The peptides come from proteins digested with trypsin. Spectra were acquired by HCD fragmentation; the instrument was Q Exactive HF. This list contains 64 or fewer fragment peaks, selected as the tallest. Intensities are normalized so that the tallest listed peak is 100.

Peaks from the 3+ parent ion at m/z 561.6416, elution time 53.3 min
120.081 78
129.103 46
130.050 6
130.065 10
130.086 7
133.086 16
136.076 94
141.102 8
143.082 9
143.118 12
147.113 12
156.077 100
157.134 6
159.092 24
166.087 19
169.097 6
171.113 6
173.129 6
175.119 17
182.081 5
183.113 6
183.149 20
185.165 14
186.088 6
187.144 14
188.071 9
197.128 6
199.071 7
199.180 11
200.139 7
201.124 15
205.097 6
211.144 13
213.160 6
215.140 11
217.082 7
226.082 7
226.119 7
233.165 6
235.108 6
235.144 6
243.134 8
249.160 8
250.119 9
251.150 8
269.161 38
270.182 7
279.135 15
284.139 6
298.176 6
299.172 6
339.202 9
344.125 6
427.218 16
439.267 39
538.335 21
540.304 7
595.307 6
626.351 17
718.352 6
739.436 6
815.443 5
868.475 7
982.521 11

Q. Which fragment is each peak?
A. 156.077 [y1 +H], 269.161 [y2 +I], 439.267 [y4 +GI], 538.335 [y5 +V], 815.443 [y7 +NY], 200.139 [b2 +KA], 249.160 [b5(2+) +PLS], 626.351 [b6 +E], 739.436 [b7 +L], 868.475 [b8 +E], 982.521 [b9 +N], 251.150 [y2-H2O], 183.113 [b2-NH3], 197.128 [b4-NH3(2+)], 270.182 [internal-VGI], 298.176 [internal-PLS], 427.218 [internal-PLSE], 540.304 [internal-PLSEL], 136.076 [Imm-Y]

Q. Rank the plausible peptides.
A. KAPLSELENYVGIIH
Probability correct: 0.99